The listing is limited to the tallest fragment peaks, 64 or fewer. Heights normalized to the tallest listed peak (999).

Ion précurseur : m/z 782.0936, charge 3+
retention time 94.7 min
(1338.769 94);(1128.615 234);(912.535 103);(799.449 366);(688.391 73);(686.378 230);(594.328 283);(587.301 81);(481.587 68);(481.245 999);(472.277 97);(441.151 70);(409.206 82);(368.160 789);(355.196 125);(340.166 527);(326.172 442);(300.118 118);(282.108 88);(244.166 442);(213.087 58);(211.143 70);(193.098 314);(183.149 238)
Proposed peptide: (cam)-YFILPDSLPLDTLLVDVEPK [more likely than not, 75%]
Marked peaks: 183.149 is internal LP-CO; 193.098 is a1; 211.143 is internal LP; 213.087 is internal PD; 244.166 is y2; 282.108 is internal PDS-H2O; 300.118 is internal PDS; 326.172 is internal LPD; 340.166 is a2; 355.196 is y3-H2O; 368.160 is b2; 472.277 is y4; 481.245 is b3; 587.301 is y5; 594.328 is b4; 686.378 is y6; 799.449 is y7; 912.535 is y8; 1128.615 is y10

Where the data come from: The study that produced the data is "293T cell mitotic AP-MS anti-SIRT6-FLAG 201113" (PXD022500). In terms of species, the sample is from Homo sapiens. Sample details: strain: HEK293T; material: cells; treatment: paclitaxel (mitotic arrest); time: mitosis; medium: DMEM with 10% fetal bovine serum; extract: anti-FLAG immunoprecipitation, in-gel digest. Protein digestion was performed with trypsin. MS2 spectra: HCD, acquired on Q Exactive HF.